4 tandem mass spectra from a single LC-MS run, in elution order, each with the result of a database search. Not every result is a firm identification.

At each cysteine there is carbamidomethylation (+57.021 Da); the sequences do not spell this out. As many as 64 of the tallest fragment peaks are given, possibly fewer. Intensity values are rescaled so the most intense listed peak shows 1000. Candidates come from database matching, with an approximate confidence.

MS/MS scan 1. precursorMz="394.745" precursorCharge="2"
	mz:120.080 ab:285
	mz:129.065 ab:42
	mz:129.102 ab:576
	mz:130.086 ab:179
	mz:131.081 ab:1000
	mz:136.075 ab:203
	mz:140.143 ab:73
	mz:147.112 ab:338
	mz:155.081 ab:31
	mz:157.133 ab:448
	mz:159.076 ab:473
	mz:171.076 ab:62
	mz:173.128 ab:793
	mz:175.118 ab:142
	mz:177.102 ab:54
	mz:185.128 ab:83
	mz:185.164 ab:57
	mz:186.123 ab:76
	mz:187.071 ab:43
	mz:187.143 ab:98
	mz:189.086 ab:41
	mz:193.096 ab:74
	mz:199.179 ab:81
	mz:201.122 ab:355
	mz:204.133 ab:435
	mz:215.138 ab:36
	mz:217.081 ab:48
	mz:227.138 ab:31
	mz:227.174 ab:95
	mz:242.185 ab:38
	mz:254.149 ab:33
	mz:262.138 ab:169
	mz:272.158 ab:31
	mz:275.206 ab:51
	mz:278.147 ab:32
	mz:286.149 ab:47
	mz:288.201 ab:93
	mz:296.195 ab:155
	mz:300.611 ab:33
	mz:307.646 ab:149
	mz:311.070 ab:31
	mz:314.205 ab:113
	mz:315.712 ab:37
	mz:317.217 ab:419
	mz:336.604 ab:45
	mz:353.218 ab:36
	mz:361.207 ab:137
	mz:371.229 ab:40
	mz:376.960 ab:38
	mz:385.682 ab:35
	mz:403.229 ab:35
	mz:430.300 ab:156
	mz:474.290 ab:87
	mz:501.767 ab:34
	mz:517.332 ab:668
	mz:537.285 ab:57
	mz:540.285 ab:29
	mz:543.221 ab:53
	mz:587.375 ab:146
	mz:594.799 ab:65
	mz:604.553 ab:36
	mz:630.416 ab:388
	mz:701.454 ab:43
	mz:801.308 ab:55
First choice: SALEKIK
Estimated probability: 45%
Other candidates: SALELKK (15%)
Peak labels for the first candidate:
	mz:120.080 ab:285 <unassigned>
	mz:129.065 ab:42 <unassigned>
	mz:129.102 ab:576 <y1-18>
	mz:130.086 ab:179 <y1-17>
	mz:131.081 ab:1000 <a2>
	mz:136.075 ab:203 <unassigned>
	mz:140.143 ab:73 <unassigned>
	mz:147.112 ab:338 <y1>
	mz:155.081 ab:31 <unassigned>
	mz:157.133 ab:448 <unassigned>
	mz:159.076 ab:473 <b2>
	mz:171.076 ab:62 <unassigned>
	mz:173.128 ab:793 <unassigned>
	mz:175.118 ab:142 <unassigned>
	mz:177.102 ab:54 <unassigned>
	mz:185.128 ab:83 <unassigned>
	mz:185.164 ab:57 <unassigned>
	mz:186.123 ab:76 <unassigned>
	mz:187.071 ab:43 <unassigned>
	mz:187.143 ab:98 <unassigned>
	mz:189.086 ab:41 <unassigned>
	mz:193.096 ab:74 <unassigned>
	mz:199.179 ab:81 <unassigned>
	mz:201.122 ab:355 <unassigned>
	mz:204.133 ab:435 <unassigned>
	mz:215.138 ab:36 <unassigned>
	mz:217.081 ab:48 <unassigned>
	mz:227.138 ab:31 <unassigned>
	mz:227.174 ab:95 <unassigned>
	mz:242.185 ab:38 <y2-18>
	mz:254.149 ab:33 <b3-18>
	mz:262.138 ab:169 <unassigned>
	mz:272.158 ab:31 <b3>
	mz:275.206 ab:51 <unassigned>
	mz:278.147 ab:32 <unassigned>
	mz:286.149 ab:47 <unassigned>
	mz:288.201 ab:93 <unassigned>
	mz:296.195 ab:155 <unassigned>
	mz:300.611 ab:33 <unassigned>
	mz:307.646 ab:149 <unassigned>
	mz:311.070 ab:31 <unassigned>
	mz:314.205 ab:113 <unassigned>
	mz:315.712 ab:37 <y5(2+)>
	mz:317.217 ab:419 <unassigned>
	mz:336.604 ab:45 <unassigned>
	mz:353.218 ab:36 <internal LEK-18>
	mz:361.207 ab:137 <unassigned>
	mz:371.229 ab:40 <internal LEK>
	mz:376.960 ab:38 <unassigned>
	mz:385.682 ab:35 <unassigned>
	mz:403.229 ab:35 <unassigned>
	mz:430.300 ab:156 <unassigned>
	mz:474.290 ab:87 <unassigned>
	mz:501.767 ab:34 <unassigned>
	mz:517.332 ab:668 <y4>
	mz:537.285 ab:57 <unassigned>
	mz:540.285 ab:29 <unassigned>
	mz:543.221 ab:53 <unassigned>
	mz:587.375 ab:146 <unassigned>
	mz:594.799 ab:65 <unassigned>
	mz:604.553 ab:36 <unassigned>
	mz:630.416 ab:388 <y5>
	mz:701.454 ab:43 <y6>
	mz:801.308 ab:55 <unassigned>

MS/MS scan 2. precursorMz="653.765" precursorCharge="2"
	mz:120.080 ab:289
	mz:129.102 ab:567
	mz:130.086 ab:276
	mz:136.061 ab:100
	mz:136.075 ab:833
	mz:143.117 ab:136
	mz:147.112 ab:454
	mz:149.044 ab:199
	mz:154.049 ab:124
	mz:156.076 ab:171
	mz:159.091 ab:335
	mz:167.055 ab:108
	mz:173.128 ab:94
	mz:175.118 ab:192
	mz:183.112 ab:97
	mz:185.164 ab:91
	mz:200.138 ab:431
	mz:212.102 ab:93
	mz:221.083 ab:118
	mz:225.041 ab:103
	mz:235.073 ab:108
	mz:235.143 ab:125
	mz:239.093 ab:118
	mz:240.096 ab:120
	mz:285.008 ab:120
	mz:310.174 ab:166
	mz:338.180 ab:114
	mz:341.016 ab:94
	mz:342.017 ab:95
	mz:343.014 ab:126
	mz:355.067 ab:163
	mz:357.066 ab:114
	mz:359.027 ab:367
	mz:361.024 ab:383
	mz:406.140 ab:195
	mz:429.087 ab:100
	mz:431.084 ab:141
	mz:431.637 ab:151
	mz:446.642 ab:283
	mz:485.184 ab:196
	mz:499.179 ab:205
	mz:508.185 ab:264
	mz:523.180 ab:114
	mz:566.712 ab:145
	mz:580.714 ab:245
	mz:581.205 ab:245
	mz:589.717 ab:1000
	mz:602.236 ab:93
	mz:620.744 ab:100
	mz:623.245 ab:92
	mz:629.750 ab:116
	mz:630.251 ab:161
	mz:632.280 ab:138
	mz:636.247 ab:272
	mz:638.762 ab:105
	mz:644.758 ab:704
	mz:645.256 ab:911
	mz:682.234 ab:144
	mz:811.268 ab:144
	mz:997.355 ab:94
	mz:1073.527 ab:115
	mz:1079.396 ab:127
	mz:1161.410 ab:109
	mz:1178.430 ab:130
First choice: NISEAEEWYK + a calcium ion in place of two protons (+37.947 Da) (site open)
Estimated probability: 45%
Peak labels:
	mz:120.080 ab:289 <unassigned>
	mz:129.102 ab:567 <y1-18>
	mz:130.086 ab:276 <y1-17>
	mz:136.061 ab:100 <unassigned>
	mz:136.075 ab:833 <immonium Y>
	mz:143.117 ab:136 <unassigned>
	mz:147.112 ab:454 <y1>
	mz:149.044 ab:199 <unassigned>
	mz:154.049 ab:124 <unassigned>
	mz:156.076 ab:171 <unassigned>
	mz:159.091 ab:335 <immonium W>
	mz:167.055 ab:108 <unassigned>
	mz:173.128 ab:94 <unassigned>
	mz:175.118 ab:192 <unassigned>
	mz:183.112 ab:97 <unassigned>
	mz:185.164 ab:91 <unassigned>
	mz:200.138 ab:431 <a2>
	mz:212.102 ab:93 <unassigned>
	mz:221.083 ab:118 <unassigned>
	mz:225.041 ab:103 <unassigned>
	mz:235.073 ab:108 <unassigned>
	mz:235.143 ab:125 <unassigned>
	mz:239.093 ab:118 <unassigned>
	mz:240.096 ab:120 <unassigned>
	mz:285.008 ab:120 <unassigned>
	mz:310.174 ab:166 <y2>
	mz:338.180 ab:114 <unassigned>
	mz:341.016 ab:94 <unassigned>
	mz:342.017 ab:95 <unassigned>
	mz:343.014 ab:126 <unassigned>
	mz:355.067 ab:163 <unassigned>
	mz:357.066 ab:114 <unassigned>
	mz:359.027 ab:367 <unassigned>
	mz:361.024 ab:383 <unassigned>
	mz:406.140 ab:195 <unassigned>
	mz:429.087 ab:100 <unassigned>
	mz:431.084 ab:141 <unassigned>
	mz:431.637 ab:151 <unassigned>
	mz:446.642 ab:283 <unassigned>
	mz:485.184 ab:196 <unassigned>
	mz:499.179 ab:205 <unassigned>
	mz:508.185 ab:264 <unassigned>
	mz:523.180 ab:114 <unassigned>
	mz:566.712 ab:145 <unassigned>
	mz:580.714 ab:245 <unassigned>
	mz:581.205 ab:245 <unassigned>
	mz:589.717 ab:1000 <unassigned>
	mz:602.236 ab:93 <unassigned>
	mz:620.744 ab:100 <unassigned>
	mz:623.245 ab:92 <unassigned>
	mz:629.750 ab:116 <unassigned>
	mz:630.251 ab:161 <unassigned>
	mz:632.280 ab:138 <unassigned>
	mz:636.247 ab:272 <unassigned>
	mz:638.762 ab:105 <unassigned>
	mz:644.758 ab:704 <precursor-18(2+)>
	mz:645.256 ab:911 <precursor-17(2+)>
	mz:682.234 ab:144 <b6>
	mz:811.268 ab:144 <b7>
	mz:997.355 ab:94 <b8>
	mz:1073.527 ab:115 <unassigned>
	mz:1079.396 ab:127 <y8>
	mz:1161.410 ab:109 <unassigned>
	mz:1178.430 ab:130 <unassigned>

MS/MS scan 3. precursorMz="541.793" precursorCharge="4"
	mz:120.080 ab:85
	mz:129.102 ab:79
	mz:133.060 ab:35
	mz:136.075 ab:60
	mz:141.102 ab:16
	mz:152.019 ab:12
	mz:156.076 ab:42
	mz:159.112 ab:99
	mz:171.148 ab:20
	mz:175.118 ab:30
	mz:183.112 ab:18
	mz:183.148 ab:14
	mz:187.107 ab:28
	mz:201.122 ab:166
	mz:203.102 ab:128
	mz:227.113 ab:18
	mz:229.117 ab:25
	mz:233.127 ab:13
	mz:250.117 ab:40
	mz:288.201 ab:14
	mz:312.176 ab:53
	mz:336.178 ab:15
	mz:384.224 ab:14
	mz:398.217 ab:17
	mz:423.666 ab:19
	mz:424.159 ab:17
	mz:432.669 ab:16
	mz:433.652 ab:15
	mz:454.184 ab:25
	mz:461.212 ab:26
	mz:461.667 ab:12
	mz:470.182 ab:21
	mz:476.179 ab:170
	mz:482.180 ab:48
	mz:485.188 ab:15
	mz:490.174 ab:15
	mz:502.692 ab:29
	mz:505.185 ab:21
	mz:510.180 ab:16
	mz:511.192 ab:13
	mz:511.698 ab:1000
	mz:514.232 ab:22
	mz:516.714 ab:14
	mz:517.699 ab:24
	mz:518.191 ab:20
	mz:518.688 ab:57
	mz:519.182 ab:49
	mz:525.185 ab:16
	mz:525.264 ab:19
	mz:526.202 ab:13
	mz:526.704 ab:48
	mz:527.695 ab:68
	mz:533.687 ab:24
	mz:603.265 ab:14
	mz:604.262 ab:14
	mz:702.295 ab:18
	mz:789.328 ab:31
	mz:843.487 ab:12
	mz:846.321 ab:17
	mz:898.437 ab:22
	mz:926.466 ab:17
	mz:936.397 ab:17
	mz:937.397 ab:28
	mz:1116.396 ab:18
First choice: IFHVTDNAVIKPGTPLYAAH
Estimated probability: 85%
Peak labels:
	mz:120.080 ab:85 <immonium F>
	mz:129.102 ab:79 <unassigned>
	mz:133.060 ab:35 <unassigned>
	mz:136.075 ab:60 <immonium Y>
	mz:141.102 ab:16 <unassigned>
	mz:152.019 ab:12 <unassigned>
	mz:156.076 ab:42 <y1>
	mz:159.112 ab:99 <unassigned>
	mz:171.148 ab:20 <unassigned>
	mz:175.118 ab:30 <unassigned>
	mz:183.112 ab:18 <unassigned>
	mz:183.148 ab:14 <unassigned>
	mz:187.107 ab:28 <unassigned>
	mz:201.122 ab:166 <unassigned>
	mz:203.102 ab:128 <unassigned>
	mz:227.113 ab:18 <y2>
	mz:229.117 ab:25 <unassigned>
	mz:233.127 ab:13 <unassigned>
	mz:250.117 ab:40 <unassigned>
	mz:288.201 ab:14 <unassigned>
	mz:312.176 ab:53 <unassigned>
	mz:336.178 ab:15 <y6(2+)>
	mz:384.224 ab:14 <unassigned>
	mz:398.217 ab:17 <b3>
	mz:423.666 ab:19 <unassigned>
	mz:424.159 ab:17 <unassigned>
	mz:432.669 ab:16 <unassigned>
	mz:433.652 ab:15 <unassigned>
	mz:454.184 ab:25 <unassigned>
	mz:461.212 ab:26 <y4>
	mz:461.667 ab:12 <unassigned>
	mz:470.182 ab:21 <unassigned>
	mz:476.179 ab:170 <unassigned>
	mz:482.180 ab:48 <unassigned>
	mz:485.188 ab:15 <unassigned>
	mz:490.174 ab:15 <unassigned>
	mz:502.692 ab:29 <unassigned>
	mz:505.185 ab:21 <unassigned>
	mz:510.180 ab:16 <unassigned>
	mz:511.192 ab:13 <unassigned>
	mz:511.698 ab:1000 <unassigned>
	mz:514.232 ab:22 <unassigned>
	mz:516.714 ab:14 <unassigned>
	mz:517.699 ab:24 <unassigned>
	mz:518.191 ab:20 <unassigned>
	mz:518.688 ab:57 <unassigned>
	mz:519.182 ab:49 <unassigned>
	mz:525.185 ab:16 <unassigned>
	mz:525.264 ab:19 <unassigned>
	mz:526.202 ab:13 <unassigned>
	mz:526.704 ab:48 <unassigned>
	mz:527.695 ab:68 <unassigned>
	mz:533.687 ab:24 <unassigned>
	mz:603.265 ab:14 <unassigned>
	mz:604.262 ab:14 <unassigned>
	mz:702.295 ab:18 <unassigned>
	mz:789.328 ab:31 <unassigned>
	mz:843.487 ab:12 <unassigned>
	mz:846.321 ab:17 <unassigned>
	mz:898.437 ab:22 <b8>
	mz:926.466 ab:17 <y9>
	mz:936.397 ab:17 <unassigned>
	mz:937.397 ab:28 <unassigned>
	mz:1116.396 ab:18 <unassigned>

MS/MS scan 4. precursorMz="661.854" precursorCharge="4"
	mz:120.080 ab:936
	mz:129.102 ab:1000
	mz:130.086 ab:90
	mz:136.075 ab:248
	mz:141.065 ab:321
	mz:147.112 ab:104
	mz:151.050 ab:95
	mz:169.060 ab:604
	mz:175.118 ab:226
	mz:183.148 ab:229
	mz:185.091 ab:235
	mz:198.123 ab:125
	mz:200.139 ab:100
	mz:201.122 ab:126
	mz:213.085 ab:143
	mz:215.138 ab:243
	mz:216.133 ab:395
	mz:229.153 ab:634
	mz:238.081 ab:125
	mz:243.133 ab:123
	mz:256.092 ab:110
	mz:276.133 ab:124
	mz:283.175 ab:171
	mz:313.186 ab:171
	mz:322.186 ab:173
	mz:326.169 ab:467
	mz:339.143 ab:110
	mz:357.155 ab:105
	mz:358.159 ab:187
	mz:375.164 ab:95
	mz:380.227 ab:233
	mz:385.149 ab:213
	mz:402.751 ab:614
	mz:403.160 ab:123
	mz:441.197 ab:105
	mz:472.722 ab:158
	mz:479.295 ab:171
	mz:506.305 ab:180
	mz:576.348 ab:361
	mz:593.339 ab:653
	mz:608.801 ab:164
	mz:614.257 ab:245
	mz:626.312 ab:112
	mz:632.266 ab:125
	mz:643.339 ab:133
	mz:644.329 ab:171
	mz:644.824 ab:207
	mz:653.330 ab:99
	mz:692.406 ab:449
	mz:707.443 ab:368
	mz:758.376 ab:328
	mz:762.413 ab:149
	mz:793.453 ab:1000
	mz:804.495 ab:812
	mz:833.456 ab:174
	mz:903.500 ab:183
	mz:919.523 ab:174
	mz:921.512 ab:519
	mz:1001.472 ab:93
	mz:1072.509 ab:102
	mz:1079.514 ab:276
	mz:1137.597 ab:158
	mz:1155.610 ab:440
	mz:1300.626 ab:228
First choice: SKPSKPSEPMFALDPIDPPGKPVPL
Estimated probability: 90%
Peak labels:
	mz:120.080 ab:936 <immonium F>
	mz:129.102 ab:1000 <unassigned>
	mz:130.086 ab:90 <unassigned>
	mz:136.075 ab:248 <unassigned>
	mz:141.065 ab:321 <unassigned>
	mz:147.112 ab:104 <unassigned>
	mz:151.050 ab:95 <unassigned>
	mz:169.060 ab:604 <unassigned>
	mz:175.118 ab:226 <unassigned>
	mz:183.148 ab:229 <unassigned>
	mz:185.091 ab:235 <unassigned>
	mz:198.123 ab:125 <b2-18>
	mz:200.139 ab:100 <unassigned>
	mz:201.122 ab:126 <unassigned>
	mz:213.085 ab:143 <unassigned>
	mz:215.138 ab:243 <unassigned>
	mz:216.133 ab:395 <b2>
	mz:229.153 ab:634 <y2>
	mz:238.081 ab:125 <unassigned>
	mz:243.133 ab:123 <unassigned>
	mz:256.092 ab:110 <unassigned>
	mz:276.133 ab:124 <unassigned>
	mz:283.175 ab:171 <internal PGK>
	mz:313.186 ab:171 <b3>
	mz:322.186 ab:173 <unassigned>
	mz:326.169 ab:467 <internal LDP>
	mz:339.143 ab:110 <unassigned>
	mz:357.155 ab:105 <unassigned>
	mz:358.159 ab:187 <unassigned>
	mz:375.164 ab:95 <unassigned>
	mz:380.227 ab:233 <internal PPGK>
	mz:385.149 ab:213 <unassigned>
	mz:402.751 ab:614 <y8(2+)>
	mz:403.160 ab:123 <unassigned>
	mz:441.197 ab:105 <internal DPID>
	mz:472.722 ab:158 <unassigned>
	mz:479.295 ab:171 <internal PGKPV>
	mz:506.305 ab:180 <unassigned>
	mz:576.348 ab:361 <internal PPGKPV>
	mz:593.339 ab:653 <unassigned>
	mz:608.801 ab:164 <b11(2+)>
	mz:614.257 ab:245 <unassigned>
	mz:626.312 ab:112 <internal PSKPSE>
	mz:632.266 ab:125 <unassigned>
	mz:643.339 ab:133 <unassigned>
	mz:644.329 ab:171 <unassigned>
	mz:644.824 ab:207 <unassigned>
	mz:653.330 ab:99 <unassigned>
	mz:692.406 ab:449 <unassigned>
	mz:707.443 ab:368 <y7>
	mz:758.376 ab:328 <b14(2+)>
	mz:762.413 ab:149 <unassigned>
	mz:793.453 ab:1000 <unassigned>
	mz:804.495 ab:812 <y8>
	mz:833.456 ab:174 <unassigned>
	mz:903.500 ab:183 <unassigned>
	mz:919.523 ab:174 <y9>
	mz:921.512 ab:519 <unassigned>
	mz:1001.472 ab:93 <unassigned>
	mz:1072.509 ab:102 <unassigned>
	mz:1079.514 ab:276 <unassigned>
	mz:1137.597 ab:158 <unassigned>
	mz:1155.610 ab:440 <unassigned>
	mz:1300.626 ab:228 <unassigned>

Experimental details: The sample was taken from Mus musculus. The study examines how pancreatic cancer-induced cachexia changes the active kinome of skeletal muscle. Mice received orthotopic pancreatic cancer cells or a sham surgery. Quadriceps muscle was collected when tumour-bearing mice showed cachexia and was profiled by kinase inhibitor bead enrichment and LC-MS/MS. Conditions of this sample: strain: C57BL/6J; material: quadriceps muscle; extract: multiplexed kinase inhibitor bead enrichment. Protease: trypsin. Recorded with HCD fragmentation (instrument: Q Exactive HF).